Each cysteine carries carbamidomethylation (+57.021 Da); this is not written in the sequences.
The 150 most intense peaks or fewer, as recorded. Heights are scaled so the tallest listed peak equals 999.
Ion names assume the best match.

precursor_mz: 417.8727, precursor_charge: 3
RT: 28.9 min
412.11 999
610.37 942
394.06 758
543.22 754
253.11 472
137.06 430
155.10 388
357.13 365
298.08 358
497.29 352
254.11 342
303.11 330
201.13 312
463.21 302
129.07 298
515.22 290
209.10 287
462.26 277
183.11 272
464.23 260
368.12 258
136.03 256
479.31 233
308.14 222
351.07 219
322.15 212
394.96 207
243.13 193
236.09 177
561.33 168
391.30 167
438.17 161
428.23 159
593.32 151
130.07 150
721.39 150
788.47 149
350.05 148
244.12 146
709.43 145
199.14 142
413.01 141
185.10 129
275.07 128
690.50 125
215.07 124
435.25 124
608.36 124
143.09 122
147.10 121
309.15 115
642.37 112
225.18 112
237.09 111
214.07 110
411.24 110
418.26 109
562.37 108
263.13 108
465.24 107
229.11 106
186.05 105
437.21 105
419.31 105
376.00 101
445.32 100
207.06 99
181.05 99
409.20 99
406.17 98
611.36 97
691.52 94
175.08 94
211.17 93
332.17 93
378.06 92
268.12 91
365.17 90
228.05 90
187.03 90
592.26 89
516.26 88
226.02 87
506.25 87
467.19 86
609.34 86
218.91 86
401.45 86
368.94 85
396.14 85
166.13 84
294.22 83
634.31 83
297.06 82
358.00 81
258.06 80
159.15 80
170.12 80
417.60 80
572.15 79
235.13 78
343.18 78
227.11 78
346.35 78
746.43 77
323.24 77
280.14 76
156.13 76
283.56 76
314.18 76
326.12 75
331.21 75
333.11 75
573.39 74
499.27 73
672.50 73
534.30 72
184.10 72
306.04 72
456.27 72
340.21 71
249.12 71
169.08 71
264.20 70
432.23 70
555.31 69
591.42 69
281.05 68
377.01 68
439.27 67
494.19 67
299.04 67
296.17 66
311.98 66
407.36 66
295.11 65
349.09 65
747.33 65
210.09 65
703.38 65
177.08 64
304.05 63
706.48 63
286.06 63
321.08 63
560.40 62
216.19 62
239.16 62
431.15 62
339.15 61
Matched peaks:
155.10 → y1 +K[Label:13C(6)15N(2)]
497.29 → y4 +ENV
610.37 → y5 +L
709.43 → y6 +V
298.08 → b2 +HC
543.22 → b4 +NM
137.06 → y1-H2O
394.06 → b3-H2O
394.96 → b3-H2O iso1
611.36 → y5 iso1
Leading candidate: HCNMVLENVK[Label:13C(6)15N(2)], 0.99
Mods: a heavy SILAC label on K10
Chemical formula: C45[13C]6H86N14[15N]2O16S2
Calculated monoisotopic mass: 1250.5991 Da
Cleavages seen: 5 of 9
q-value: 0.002
Taxon: Homo sapiens
Measured neutral mass: 1250.596 Da
Order not shown by the fragments: H1-C2, N3-M4, E7-V9

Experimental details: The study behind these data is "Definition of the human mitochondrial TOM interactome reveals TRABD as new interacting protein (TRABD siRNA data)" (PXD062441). This sample is of Homo sapiens origin. Experimental condition: strain: HEK293 Flp-In T-REx; material: whole cell lysate; medium: SILAC DMEM high glucose with 10% dialyzed FBS; time: 72 h after siRNA transfection; silac mix: TRABD siRNA versus non-targeting siRNA. enzyme=trypsin. Peptides were fragmented with HCD and the spectra were recorded on Orbitrap Ascend. Fragment tolerance: 0.5 m/z.